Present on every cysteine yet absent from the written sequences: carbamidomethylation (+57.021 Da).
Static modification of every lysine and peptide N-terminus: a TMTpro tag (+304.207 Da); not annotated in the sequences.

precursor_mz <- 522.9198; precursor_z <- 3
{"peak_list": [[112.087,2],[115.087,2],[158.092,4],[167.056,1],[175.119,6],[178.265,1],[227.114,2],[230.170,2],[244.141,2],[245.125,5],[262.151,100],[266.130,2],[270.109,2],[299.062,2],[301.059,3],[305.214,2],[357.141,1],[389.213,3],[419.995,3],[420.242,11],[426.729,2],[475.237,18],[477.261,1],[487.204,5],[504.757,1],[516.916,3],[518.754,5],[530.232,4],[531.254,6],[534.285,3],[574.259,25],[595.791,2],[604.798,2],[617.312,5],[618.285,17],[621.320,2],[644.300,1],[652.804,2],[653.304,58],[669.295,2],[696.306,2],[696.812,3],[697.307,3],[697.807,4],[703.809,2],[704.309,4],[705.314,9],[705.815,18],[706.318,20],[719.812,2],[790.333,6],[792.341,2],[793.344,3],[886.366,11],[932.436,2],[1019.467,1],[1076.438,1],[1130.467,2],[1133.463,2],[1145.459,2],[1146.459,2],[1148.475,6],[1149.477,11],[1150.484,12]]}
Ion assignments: 112.087 imm(R-NH3); 158.092 y1-NH3; 175.119 y1; 244.141 y2-H2O; 245.125 y2-NH3; 262.151 y2; 266.130 y5²⁺; 270.109 int(PGD); 305.214 cleaved tag; 357.141 int(GDSP); 389.213 b5²⁺; 420.242 b1; 475.237 b7²⁺; 477.261 b2; 516.916 precursor-H2O³⁺; 518.754 b8²⁺; 531.254 y5; 534.285 b3; 574.259 y12²⁺; 595.791 b10²⁺; 618.285 y6; 621.320 b4; 644.300 b11-H2O²⁺; 653.304 b11²⁺; 790.333 y8; 932.436 b7-NH3; 1019.467 b8-NH3
Peptide candidates:
* DGGSRGDSPGDSR [99%]
PTMs: only the fixed ones
Theoretical neutral mass: 1565.7355 Da
Precursor mass error: +1.3 ppm
Share of listed intensity explained: 65%
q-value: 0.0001
Order not fixed by the main ion series: G6-D7, P9-G10

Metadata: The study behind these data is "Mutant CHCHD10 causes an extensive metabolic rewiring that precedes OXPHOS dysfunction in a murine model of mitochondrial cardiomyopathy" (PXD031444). Taxon: Mus musculus. The sample: material: heart. The sample was digested using trypsin. Note that the data were acquired on Orbitrap Fusion Lumos with HCD fragmentation.